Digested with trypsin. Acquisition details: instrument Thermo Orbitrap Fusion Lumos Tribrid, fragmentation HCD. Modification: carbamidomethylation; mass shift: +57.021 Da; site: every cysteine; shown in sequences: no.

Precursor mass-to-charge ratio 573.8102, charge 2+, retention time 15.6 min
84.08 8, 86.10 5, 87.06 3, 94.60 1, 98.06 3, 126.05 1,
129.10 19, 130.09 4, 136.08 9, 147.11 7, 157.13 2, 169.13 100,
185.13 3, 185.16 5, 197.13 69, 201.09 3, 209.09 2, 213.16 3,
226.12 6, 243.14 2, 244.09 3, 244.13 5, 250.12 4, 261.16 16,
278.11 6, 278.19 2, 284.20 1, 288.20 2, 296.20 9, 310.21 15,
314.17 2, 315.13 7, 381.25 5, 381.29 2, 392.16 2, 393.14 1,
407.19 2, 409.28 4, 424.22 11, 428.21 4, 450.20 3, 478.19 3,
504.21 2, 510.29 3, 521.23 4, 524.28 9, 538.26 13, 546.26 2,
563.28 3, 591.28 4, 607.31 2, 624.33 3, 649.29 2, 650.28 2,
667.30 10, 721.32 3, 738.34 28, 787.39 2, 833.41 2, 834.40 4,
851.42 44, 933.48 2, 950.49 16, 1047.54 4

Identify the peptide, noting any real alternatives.
1) VPVLAENYNK: 99%

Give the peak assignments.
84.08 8 imm K-NH3, 86.10 5 imm L/I, 87.06 3 imm N, 94.60 1 ?, 98.06 3 ?, 126.05 1 ?,
129.10 19 y1-H2O, 130.09 4 y1-NH3, 136.08 9 imm Y, 147.11 7 y1, 157.13 2 internal-LA-CO, 169.13 100 a2,
185.13 3 internal-LA, 185.16 5 internal-VL-CO, 197.13 69 b2, 201.09 3 internal-AE, 209.09 2 ?, 213.16 3 internal-VL,
226.12 6 ?, 243.14 2 y2-H2O, 244.09 3 internal-EN, 244.13 5 y2-NH3, 250.12 4 internal-NY-CO, 261.16 16 y2,
278.11 6 internal-NY, 278.19 2 b3-H2O, 284.20 1 internal-VLA, 288.20 2 ?, 296.20 9 b3, 310.21 15 internal-PVL,
314.17 2 internal-LAE, 315.13 7 internal-AEN, 381.25 5 internal-PVLA, 381.29 2 ?, 392.16 2 internal-NYN, 393.14 1 ?,
407.19 2 y3-NH3, 409.28 4 b4, 424.22 11 y3, 428.21 4 internal-LAEN, 450.20 3 ?, 478.19 3 internal-AENY,
504.21 2 ?, 510.29 3 internal-PVLAE, 521.23 4 y4-NH3, 524.28 9 y9++, 538.26 13 y4, 546.26 2 ?,
563.28 3 ?, 591.28 4 ?, 607.31 2 ?, 624.33 3 internal-PVLAEN, 649.29 2 y5-H2O, 650.28 2 y5-NH3,
667.30 10 y5, 721.32 3 y6-NH3, 738.34 28 y6, 787.39 2 ?, 833.41 2 y7-H2O, 834.40 4 y7-NH3,
851.42 44 y7, 933.48 2 ?, 950.49 16 y8, 1047.54 4 y9

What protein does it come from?
Serotransferrin (TF, P02787), residues 424 to 433.

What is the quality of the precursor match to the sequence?
Since the calculated m/z is 573.8113, the error works out to -1.9 ppm.

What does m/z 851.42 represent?
The peak at m/z 851.42 is the ion y7, which here means the last 7 residues (LAENYNK), charge 1+.

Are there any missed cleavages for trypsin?
No missed sites.